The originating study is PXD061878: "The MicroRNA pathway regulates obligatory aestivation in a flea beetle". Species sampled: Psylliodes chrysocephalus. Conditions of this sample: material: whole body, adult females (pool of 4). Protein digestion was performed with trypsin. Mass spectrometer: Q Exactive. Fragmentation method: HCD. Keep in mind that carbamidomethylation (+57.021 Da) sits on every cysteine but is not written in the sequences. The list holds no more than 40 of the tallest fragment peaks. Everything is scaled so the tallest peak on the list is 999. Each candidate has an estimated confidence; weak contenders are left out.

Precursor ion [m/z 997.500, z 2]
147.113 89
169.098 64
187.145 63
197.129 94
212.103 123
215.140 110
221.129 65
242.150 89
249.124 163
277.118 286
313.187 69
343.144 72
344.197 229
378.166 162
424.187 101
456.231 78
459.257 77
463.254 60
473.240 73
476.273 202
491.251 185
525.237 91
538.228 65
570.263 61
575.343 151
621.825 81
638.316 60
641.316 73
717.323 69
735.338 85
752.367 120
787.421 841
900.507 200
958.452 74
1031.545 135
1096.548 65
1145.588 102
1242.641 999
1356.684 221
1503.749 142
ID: LTFEFNPNMLPDVSLEK (99%)
Modified residues: none
Theoretical neutral mass: 1992.9867 Da
Bond coverage: 11 of 16
Species: Psylliodes chrysocephalus
Interpreted peaks:
147.113: y1
187.145: a2
197.129: b2-H2O
212.103: internal NP
215.140: b2
221.129: internal TF-CO
249.124: internal TF
277.118: internal FE
343.144: internal PNM
344.197: b3-H2O
378.166: internal TFE
424.187: internal FEF
456.231: internal PNML
463.254: a4
473.240: b4-H2O
476.273: y4
491.251: b4
525.237: internal TFEF
538.228: internal FEFN
575.343: y5
621.825: y11²⁺
638.316: b5
641.316: internal PDVSLE
735.338: b6-NH3
752.367: b6
787.421: y7
900.507: y8
1031.545: y9
1145.588: y10
1242.641: y11
1356.684: y12
1503.749: y13